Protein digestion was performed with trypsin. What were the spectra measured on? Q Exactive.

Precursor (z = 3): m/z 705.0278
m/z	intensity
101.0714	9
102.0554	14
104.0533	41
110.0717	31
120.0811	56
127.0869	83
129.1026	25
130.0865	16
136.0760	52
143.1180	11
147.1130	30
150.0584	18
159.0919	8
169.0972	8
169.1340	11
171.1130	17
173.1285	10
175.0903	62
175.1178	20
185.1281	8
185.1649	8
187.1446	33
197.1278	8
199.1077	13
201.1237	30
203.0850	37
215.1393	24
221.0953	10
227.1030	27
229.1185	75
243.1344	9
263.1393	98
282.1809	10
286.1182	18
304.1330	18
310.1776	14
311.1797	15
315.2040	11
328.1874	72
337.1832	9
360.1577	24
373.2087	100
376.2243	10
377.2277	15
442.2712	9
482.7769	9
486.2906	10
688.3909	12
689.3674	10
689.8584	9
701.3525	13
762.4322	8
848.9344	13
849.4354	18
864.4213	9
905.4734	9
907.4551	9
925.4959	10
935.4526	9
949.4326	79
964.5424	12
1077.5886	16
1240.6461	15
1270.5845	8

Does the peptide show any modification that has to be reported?
The answer is no.

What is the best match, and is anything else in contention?
AMTLFATHYFELTTLPEK
Conf.: 99%
Could also be: none

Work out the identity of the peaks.
y1	147.11
y3	373.21
y4	486.29
y6	688.39
y9	1077.59
y10	1240.65
y14^2	848.93
y15^2	905.47
b2	203.09
b3	304.13
y1-H2O	129.10
y1-NH3	130.09
a2	175.09
immonium E	102.06
immonium M	104.05
immonium H	110.07
immonium F	120.08
immonium Y	136.08
y14^2 M+1	849.44

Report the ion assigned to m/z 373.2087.
Assignment for m/z 373.2087: y3, i.e. the last 3 residues (PEK), charge 1+.

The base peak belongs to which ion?
The identity of the m/z 373.2087 peak is y3: the last 3 residues (PEK), charge 1+.